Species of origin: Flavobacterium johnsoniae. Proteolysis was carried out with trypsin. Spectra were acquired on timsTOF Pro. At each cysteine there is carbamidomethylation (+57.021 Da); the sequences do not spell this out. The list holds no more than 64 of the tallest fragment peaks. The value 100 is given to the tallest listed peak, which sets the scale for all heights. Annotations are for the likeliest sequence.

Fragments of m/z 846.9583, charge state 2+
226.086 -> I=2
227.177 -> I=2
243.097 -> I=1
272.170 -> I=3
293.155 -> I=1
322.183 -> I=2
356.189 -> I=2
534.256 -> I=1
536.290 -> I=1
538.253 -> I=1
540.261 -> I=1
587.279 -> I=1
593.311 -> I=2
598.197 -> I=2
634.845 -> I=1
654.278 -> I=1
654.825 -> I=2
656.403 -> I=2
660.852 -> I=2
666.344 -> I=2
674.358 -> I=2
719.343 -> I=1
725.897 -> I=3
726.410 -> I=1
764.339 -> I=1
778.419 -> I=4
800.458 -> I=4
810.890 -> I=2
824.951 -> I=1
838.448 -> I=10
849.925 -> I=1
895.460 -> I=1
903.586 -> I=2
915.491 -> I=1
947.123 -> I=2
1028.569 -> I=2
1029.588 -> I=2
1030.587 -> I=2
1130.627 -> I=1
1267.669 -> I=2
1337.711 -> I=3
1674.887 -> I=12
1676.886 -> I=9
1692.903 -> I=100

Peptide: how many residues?
16 amino acid residues.

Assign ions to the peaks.
y2 +PR 272.170 | y6 656.403 | y8 +GS 800.458 | y9 +N(+0.98) 915.491 | y10 +L 1028.569 | y13 +AHT 1337.711 | y14++ +L 725.897 | b3 +NQL 356.189 | b7 778.419 | b13++ 654.825 | y7-NH3 726.410 | y13-NH3++ 660.852 | b2-NH3 226.086 | precursor-NH3++ 838.448 | precursor 1692.903 | internal LAH 322.183

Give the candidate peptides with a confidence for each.
NQLAHTLN(+0.98)GSSLALPR
Confidence: 99%

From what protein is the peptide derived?
Serine--tRNA ligase (BKM63_05410, A0A1J7CL52), residues 377 to 392; it is shared, with other genes numbering 1.

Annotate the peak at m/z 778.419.
The ion b7 gives the peak at m/z 778.419; it corresponds to the first 7 residues (NQLAHTL), charge 1+.

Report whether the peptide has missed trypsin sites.
None present.